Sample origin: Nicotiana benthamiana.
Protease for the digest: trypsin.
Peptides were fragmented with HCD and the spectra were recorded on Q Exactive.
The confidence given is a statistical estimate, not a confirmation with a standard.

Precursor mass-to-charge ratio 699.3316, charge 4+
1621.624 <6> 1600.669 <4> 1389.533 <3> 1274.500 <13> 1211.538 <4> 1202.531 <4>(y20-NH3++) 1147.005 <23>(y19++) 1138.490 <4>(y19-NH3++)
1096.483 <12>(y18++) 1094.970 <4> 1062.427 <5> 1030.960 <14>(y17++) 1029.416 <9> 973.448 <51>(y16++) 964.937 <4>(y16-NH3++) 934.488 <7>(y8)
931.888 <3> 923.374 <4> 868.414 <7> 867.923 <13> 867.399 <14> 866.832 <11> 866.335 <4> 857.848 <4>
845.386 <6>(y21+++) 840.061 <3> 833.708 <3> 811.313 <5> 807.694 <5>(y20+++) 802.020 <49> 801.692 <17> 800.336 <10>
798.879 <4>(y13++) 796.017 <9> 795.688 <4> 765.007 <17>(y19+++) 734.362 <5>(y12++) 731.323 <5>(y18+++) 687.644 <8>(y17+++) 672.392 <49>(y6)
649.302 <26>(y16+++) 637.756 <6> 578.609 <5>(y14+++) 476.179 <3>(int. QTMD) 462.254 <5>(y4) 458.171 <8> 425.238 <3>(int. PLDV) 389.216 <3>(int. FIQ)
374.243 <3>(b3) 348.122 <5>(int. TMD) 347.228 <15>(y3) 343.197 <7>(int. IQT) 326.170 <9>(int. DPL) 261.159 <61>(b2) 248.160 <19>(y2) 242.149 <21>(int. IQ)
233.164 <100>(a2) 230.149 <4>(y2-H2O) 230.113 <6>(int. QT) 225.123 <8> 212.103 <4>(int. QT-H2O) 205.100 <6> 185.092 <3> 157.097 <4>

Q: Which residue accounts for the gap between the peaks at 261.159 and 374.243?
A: The distance between the peaks is 113.084, which fits the residue mass of leucine or isoleucine (L/I), 113.084.

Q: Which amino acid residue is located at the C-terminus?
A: K, that is, lysine.

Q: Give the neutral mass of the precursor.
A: M = (m/z − 1.00728) × 4 = 2793.297 Da.

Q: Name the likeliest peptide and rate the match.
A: {"LFIQTMDPDHEDRFDFDPLDVTK": "99%"}

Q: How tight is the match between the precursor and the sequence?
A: The mass error is +0.6 ppm, as the calculated m/z is 699.3312.